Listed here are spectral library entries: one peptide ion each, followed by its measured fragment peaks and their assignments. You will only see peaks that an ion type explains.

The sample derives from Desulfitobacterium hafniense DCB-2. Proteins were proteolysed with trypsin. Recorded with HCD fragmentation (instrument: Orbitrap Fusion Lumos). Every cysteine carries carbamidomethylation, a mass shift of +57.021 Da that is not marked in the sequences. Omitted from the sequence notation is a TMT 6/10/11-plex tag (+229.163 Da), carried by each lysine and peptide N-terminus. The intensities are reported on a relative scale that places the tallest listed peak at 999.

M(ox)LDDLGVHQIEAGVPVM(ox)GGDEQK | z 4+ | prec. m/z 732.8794
110.072 <696> = imm H; 169.134 <490> = internal VP-CO; 197.129 <374> = internal VP; 205.065 <129> = internal M(ox)G; 230.171 <544> = whole tag; 266.126 <225> = internal HQ; 344.165 <260> = internal PVM(ox); 376.277 <999> = y_1;
377.114 <126> = internal M(ox)GGD; 487.310 <254> = y_2-NH3; 504.337 <583> = y_2; 541.320 <108> = b_3-CH4SO; 563.794 <420> = b_8^2; 615.369 <244> = y_3-H2O; 627.823 <915> = b_9^2; 633.379 <429> = y_3;
656.348 <310> = b_4-CH4SO; 684.366 <310> = b_10^2; 684.867 <375> = b_10^2 M+1; 720.346 <252> = b_4; 748.406 <224> = y_4; 748.887 <340> = b_11^2; 749.390 <492> = b_11^2 M+1; 784.405 <189> = b_12^2;
784.907 <280> = b_12^2 M+1; 805.427 <256> = y_5; 812.916 <572> = b_13^2; 813.417 <776> = b_13^2 M+1; 826.453 <325> = b_6-CH4SO; 862.450 <954> = y_6; 890.452 <380> = b_6; 925.522 <510> = b_7-CH4SO;
945.487 <459> = y_7-CH4SO; 989.520 <669> = b_7; 1009.485 <162> = y_7; 1062.581 <143> = b_8-CH4SO; 1126.579 <125> = b_8
How sure: 99%